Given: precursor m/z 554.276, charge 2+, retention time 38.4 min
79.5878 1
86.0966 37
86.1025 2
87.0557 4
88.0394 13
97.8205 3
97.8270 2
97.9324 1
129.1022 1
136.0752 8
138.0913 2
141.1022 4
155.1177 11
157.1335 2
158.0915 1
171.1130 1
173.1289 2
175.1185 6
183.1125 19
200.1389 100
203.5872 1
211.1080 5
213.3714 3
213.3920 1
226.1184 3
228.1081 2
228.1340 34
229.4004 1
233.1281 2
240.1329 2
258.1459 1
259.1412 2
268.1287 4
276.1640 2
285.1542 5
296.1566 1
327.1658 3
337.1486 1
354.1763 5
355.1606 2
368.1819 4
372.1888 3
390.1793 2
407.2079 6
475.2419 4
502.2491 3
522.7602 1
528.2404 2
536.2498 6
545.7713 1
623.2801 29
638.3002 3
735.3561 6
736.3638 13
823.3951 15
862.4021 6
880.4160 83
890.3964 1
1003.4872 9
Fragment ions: 175.12: y1 +R; 276.16: y2 +T; 407.21: y3 +M; 536.25: y4 +E; 623.28: y5 +S; 736.36: y6 +I; 823.40: y7 +S; 880.42: y8 +G; 228.13: b2 +NL; 285.15: b3 +G; 372.19: b4 +S; 158.09: y1-NH3; 259.14: y2-NH3; 390.18: y3-NH3; 862.40: y8-H2O; 211.11: b2-NH3; 268.13: b3-NH3; 354.18: b4-H2O; 355.16: b4-NH3; 87.06: a1; 200.14: a2; 171.11: int. LG; 240.13: int. LGS-H2O; 258.15: int. LGS; 86.10: imm(L/I)
Peptide call: NLGSISEMTR
Chance of being right: 99%
Modifications: none | Formula: C44H78N14O17S | Monoisotopic mass: 1106.5390 Da | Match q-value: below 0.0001

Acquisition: Taxonomy: Maribacter sp. MAR_2009_72. Sample details: strain: MAR_2009_72 (DSM 29384); material: cells; medium: HaHa_100V with 0.3 g/L casamino acids; treatment: galactose; dose: 2 g/L; time: harvest at OD600 0.25. Digestion of the proteins employed trypsin. Recorded with HCD fragmentation (instrument: Q Exactive HF).